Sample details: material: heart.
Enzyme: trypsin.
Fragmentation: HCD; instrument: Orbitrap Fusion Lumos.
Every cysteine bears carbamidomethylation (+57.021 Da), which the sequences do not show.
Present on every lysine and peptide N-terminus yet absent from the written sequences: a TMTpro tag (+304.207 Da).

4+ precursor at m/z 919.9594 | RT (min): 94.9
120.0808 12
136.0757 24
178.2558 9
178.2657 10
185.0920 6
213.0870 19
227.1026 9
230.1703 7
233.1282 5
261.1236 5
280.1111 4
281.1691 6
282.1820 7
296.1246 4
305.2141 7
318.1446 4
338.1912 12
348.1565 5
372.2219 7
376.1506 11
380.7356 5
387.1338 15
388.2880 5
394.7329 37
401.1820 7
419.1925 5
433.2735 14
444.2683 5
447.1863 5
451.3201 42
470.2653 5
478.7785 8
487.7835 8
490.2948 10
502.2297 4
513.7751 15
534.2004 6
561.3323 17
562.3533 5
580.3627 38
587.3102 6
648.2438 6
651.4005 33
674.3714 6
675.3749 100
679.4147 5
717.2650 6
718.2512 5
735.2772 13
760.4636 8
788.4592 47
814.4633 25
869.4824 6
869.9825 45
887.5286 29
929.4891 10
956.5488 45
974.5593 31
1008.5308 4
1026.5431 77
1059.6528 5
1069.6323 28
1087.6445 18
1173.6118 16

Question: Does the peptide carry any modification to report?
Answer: No, there is none to report.

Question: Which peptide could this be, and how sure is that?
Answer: QGANIVSLPECFNSPYGTTYFPDYAEK
Conf.: confident

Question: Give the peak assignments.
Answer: y1 = 451.3201, y2 = 580.3627, y3 = 651.4005, y4 = 814.4633, y5 = 929.4891, y6 = 1026.5431, y6++ = 513.7751, y7 = 1173.6118, y7++ = 587.3102, b1 = 433.2735, b2 = 490.2948, b3 = 561.3323, b4 = 675.3749, b5 = 788.4592, b6 = 887.5286, b7 = 974.5593, b8 = 1087.6445, y2-H2O = 562.3533, y6-H2O = 1008.5308, b7-H2O = 956.5488, b8-H2O = 1069.6323, a5 = 760.4636, a8 = 1059.6528, internal-SP = 185.0920, internal-PD = 213.0870, internal-PE = 227.1026, internal-PY-CO = 233.1282, internal-PY = 261.1236, internal-PYG = 318.1446, internal-SPY = 348.1565, internal-PDY = 376.1506, internal-PEC = 387.1338, internal-PYGT = 419.1925, internal-PDYA = 447.1863, internal-PECF = 534.2004, internal-PECFN = 648.2438, internal-PECFNS = 735.2772, F immonium = 120.0808, Y immonium = 136.0757, tag ion = 305.2141